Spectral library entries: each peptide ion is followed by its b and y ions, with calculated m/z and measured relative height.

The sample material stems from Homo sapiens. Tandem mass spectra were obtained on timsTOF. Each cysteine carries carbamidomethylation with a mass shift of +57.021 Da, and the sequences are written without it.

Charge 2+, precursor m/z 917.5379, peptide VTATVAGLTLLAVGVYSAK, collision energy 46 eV
373.208 = 60 b4
468.245 = 37 y4
472.277 = 79 b5
543.314 = 73 b6
624.335 = 72 y6
713.419 = 51 b8
723.404 = 70 y7
794.441 = 77 y8
814.467 = 34 b9
907.525 = 60 y9
927.551 = 57 b10
1020.609 = 100 y10
1121.656 = 71 y11
1291.762 = 20 y13

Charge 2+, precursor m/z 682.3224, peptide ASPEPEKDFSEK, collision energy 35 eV
363.187 = 17 y3
385.172 = 61 b4
482.225 = 62 b5
510.256 = 84 y4
625.283 = 89 y5
753.378 = 44 y6
854.389 = 17 b8
882.420 = 41 y7
979.473 = 100 y8
1108.516 = 17 y9
1205.568 = 35 y10

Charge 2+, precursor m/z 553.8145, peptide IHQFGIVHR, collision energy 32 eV
251.150 = 39 b2
524.330 = 33 y4
581.352 = 30 y5
583.299 = 33 b5
728.420 = 49 y6
856.479 = 100 y7

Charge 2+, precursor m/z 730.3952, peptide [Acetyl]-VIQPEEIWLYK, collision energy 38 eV
255.170 = 51 b2
609.324 = 39 b5
851.451 = 33 b7
851.466 = 100 y6
1077.562 = 47 y8
1313.678 = 18 b10

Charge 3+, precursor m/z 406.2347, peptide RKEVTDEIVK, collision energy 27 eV
246.181 = 35 y2
285.203 = 22 b2
359.265 = 17 y3
365.198 = 26 b6^2
414.246 = 100 b3
429.719 = 53 b7^2
486.261 = 31 b8^2
488.308 = 21 y4
513.314 = 47 b4
535.796 = 9 b9^2
603.335 = 74 y5
614.362 = 51 b5
704.383 = 21 y6
729.389 = 3 b6
803.451 = 31 y7
858.432 = 33 b7
932.494 = 8 y8
971.516 = 33 b8

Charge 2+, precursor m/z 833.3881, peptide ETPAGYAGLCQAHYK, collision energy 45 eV
447.235 = 76 y3
518.272 = 34 y4
619.272 = 57 b6
646.331 = 94 y5
690.309 = 41 b7
806.361 = 70 y6
919.445 = 54 y7
976.467 = 58 y8
1047.504 = 100 y9
1210.567 = 42 y10
1267.589 = 61 y11